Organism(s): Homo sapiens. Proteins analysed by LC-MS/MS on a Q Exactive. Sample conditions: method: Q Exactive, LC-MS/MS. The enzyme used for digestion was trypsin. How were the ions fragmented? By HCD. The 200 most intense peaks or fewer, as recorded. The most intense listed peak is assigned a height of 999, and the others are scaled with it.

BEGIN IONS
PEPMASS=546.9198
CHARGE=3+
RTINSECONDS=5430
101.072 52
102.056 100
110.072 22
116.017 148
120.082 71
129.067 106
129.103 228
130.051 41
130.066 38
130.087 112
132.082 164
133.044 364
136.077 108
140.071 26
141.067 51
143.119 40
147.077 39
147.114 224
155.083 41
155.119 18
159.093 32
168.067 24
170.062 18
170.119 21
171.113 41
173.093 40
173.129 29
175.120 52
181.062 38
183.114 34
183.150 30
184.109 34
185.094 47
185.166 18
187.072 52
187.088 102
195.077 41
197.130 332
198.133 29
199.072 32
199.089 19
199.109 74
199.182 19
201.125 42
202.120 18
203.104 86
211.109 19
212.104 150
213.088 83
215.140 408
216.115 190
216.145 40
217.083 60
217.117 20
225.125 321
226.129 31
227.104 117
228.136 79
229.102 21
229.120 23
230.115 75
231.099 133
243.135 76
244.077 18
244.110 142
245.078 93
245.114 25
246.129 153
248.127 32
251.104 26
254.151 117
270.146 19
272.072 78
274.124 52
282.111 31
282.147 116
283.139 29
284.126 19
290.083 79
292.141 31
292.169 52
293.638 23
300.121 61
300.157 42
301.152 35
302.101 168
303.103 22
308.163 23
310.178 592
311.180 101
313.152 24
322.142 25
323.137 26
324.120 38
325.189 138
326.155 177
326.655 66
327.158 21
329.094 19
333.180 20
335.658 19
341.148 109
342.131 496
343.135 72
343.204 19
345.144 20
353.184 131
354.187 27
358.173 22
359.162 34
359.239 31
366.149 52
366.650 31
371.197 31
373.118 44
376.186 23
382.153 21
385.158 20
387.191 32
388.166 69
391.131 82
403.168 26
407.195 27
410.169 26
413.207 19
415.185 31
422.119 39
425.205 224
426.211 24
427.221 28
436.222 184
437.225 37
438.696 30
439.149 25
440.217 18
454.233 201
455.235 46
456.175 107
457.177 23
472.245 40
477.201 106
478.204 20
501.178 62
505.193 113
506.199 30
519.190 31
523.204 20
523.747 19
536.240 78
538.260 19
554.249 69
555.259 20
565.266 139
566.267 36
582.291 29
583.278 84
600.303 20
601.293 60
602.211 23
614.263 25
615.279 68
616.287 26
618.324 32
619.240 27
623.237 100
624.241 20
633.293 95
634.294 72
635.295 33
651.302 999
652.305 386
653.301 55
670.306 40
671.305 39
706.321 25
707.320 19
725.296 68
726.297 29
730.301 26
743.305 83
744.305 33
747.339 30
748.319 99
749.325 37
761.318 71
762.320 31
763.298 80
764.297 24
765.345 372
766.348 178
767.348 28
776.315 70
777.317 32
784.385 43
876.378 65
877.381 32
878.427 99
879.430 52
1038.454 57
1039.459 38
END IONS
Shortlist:
- ELGATEC[Carbamidomethyl]INPQ[Deamidated]DYK [near certain, 99%]
Modified residues: carbamidomethylation on C7 and deamidation on Q11 | Chemical formula: C69H107N17O27S | Explained intensity: 66% | Bonds covered: 12 of 13 | Neutral mass: 1637.738 Da
Fragment assignments: {"101.072": "int GA-CO", "102.056": "a1+", "129.067": "int GA", "129.103": "y1-H2O+", "130.087": "y1-NH3+", "133.044": "immonium C(cam)", "136.077": "immonium Y", "143.119": "int LG-CO", "147.077": "y2-NH3++", "147.114": "y1+", "155.083": "int AT-H2O", "171.113": "int LG", "173.093": "int AT", "184.109": "int NP-CO", "199.109": "int PQ[Deamidated]-CO", "203.104": "int TE-CO", "212.104": "int NP", "213.088": "int TE-H2O", "215.140": "a2+", "216.145": "a2+ iso1", "217.083": "int Q[Deamidated]D-CO", "225.125": "b2-H2O+", "226.129": "b2-H2O+ iso1", "227.104": "int PQ[Deamidated]", "228.136": "int IN", "230.115": "int GAT", "231.099": "int TE", "243.135": "b2+", "245.078": "int Q[Deamidated]D", "246.129": "int C[Carbamidomethyl]I-CO", "272.072": "int EC[Carbamidomethyl]-H2O", "274.124": "int C[Carbamidomethyl]I", "282.147": "b3-H2O+", "290.083": "int EC[Carbamidomethyl]", "292.169": "y2-H2O+", "300.157": "b3+", "310.178": "y2+", "311.180": "y2+ iso1", "325.189": "int INP", "326.155": "y5++", "326.655": "y5++ iso1", "327.158": "y5++ iso2", "341.148": "int NPQ[Deamidated]", "342.131": "int PQ[Deamidated]D", "343.135": "int PQ[Deamidated]D iso1", "353.184": "b4-H2O+", "354.187": "b4-H2O+ iso1", "371.197": "b4+", "373.118": "int TEC[Carbamidomethyl]-H2O", "385.158": "int EC[Carbamidomethyl]I-H2O", "388.166": "int C[Carbamidomethyl]IN", "391.131": "int TEC[Carbamidomethyl]", "403.168": "int EC[Carbamidomethyl]I", "407.195": "y3-H2O+", "425.205": "y3+", "426.211": "y3+ iso1", "454.233": "b5-H2O+", "455.235": "b5-H2O+ iso1", "456.175": "int NPQ[Deamidated]D", "457.177": "int NPQ[Deamidated]D iso1", "472.245": "b5+", "505.193": "int PQ[Deamidated]DY", "506.199": "int PQ[Deamidated]DY iso1", "536.240": "y4-H2O+", "554.249": "y4+", "583.278": "b6-H2O+", "633.293": "y5-H2O+", "634.294": "y5-H2O+ iso1", "635.295": "y5-H2O+ iso2", "651.302": "y5+", "652.305": "y5+ iso1", "670.306": "y11++", "743.305": "b7-H2O+", "744.305": "b7-H2O+ iso1", "747.339": "y6-H2O+", "748.319": "y6-NH3+", "749.325": "y6-NH3+ iso1", "761.318": "b7+", "762.320": "b7+ iso1", "765.345": "y6+", "766.348": "y6+ iso1", "767.348": "y6+ iso2", "878.427": "y7+", "879.430": "y7+ iso1", "1038.454": "y8+", "1039.459": "y8+ iso1"}